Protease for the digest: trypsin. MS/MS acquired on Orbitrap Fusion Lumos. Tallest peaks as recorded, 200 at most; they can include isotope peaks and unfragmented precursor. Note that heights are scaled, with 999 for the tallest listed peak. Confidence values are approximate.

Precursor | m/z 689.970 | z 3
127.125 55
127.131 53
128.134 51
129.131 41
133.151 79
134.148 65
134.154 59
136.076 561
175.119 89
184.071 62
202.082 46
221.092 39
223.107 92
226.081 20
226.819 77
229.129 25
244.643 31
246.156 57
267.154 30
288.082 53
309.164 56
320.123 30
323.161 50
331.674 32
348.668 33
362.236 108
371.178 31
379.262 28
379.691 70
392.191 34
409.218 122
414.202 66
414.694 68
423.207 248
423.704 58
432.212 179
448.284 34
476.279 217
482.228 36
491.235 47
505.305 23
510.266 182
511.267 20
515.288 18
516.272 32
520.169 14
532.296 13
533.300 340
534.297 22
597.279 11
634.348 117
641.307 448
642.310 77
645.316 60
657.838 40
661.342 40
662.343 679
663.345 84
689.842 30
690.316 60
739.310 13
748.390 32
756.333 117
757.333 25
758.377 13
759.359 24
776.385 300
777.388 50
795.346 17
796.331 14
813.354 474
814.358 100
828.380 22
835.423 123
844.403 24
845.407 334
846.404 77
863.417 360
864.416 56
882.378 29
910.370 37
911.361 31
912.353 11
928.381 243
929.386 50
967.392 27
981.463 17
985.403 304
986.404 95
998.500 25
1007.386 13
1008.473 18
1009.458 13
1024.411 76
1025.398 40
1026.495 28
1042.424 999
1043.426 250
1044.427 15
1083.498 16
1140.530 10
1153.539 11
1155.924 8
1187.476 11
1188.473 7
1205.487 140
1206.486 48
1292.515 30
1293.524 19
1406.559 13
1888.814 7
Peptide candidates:
1. [TMTpro]-GNGENSYGGN[Deamidated]GDMTYAR (prob. 99%)
Calculated monoisotopic mass: 2066.8924 Da | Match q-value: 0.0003 | Order taken from the database: none
Identified fragments: y10 = 1042.424; b4 = 662.343; imm(Y) = 136.076; y7 = 813.354; y5 = 641.307; b6 = 863.417; b3 = 533.300; b6-H2O = 845.407; y9 = 985.403; b5 = 776.385; y10 isotope = 1043.426; y8 = 928.381; b2 = 476.279; y4 = 510.266; y11 = 1205.487; a6 = 835.423; y3 = 409.218; y6 = 756.333; a4 = 634.348; b1 = 362.236; y7 isotope = 814.358; y9 isotope = 986.404; y1 = 175.119; b4 isotope = 663.345; tag reporter = 133.151; b6-H2O isotope = 846.404; y5 isotope = 642.310; y10-H2O = 1024.411; tag reporter = 134.148; internal NS-H2O = 184.071; b4-NH3 = 645.316; tag reporter = 134.154; y2 = 246.156; b6 isotope = 864.416; tag reporter = 127.125; internal N[Deamidated]GD = 288.082; tag reporter = 127.131; tag reporter = 128.134; b5 isotope = 777.388; y8 isotope = 929.386; y11 isotope = 1206.486; internal NS = 202.082; tag reporter = 129.131; y10-NH3 = 1025.398; internal YG = 221.092; y8-H2O = 910.370; a2 = 448.284; y3-NH3 = 392.191; a5 = 748.390; b3-NH3 = 516.272; y8-NH3 = 911.361; y12 = 1292.515; y9-H2O = 967.392; y6 isotope = 757.333; y2-NH3 = 229.129; b5-NH3 = 759.359; a3 = 505.305; y4 isotope = 511.267; y12 isotope = 1293.524; b7-H2O = 1008.473; b3-H2O = 515.288; y7-H2O = 795.346; b8 = 1083.498; y10 2nd isotope = 1044.427; y7-NH3 = 796.331; y6-NH3 = 739.310; b5-H2O = 758.377; y13 = 1406.559; b7-NH3 = 1009.458; y11-H2O = 1187.476; b9 = 1140.530; y11-H2O isotope = 1188.473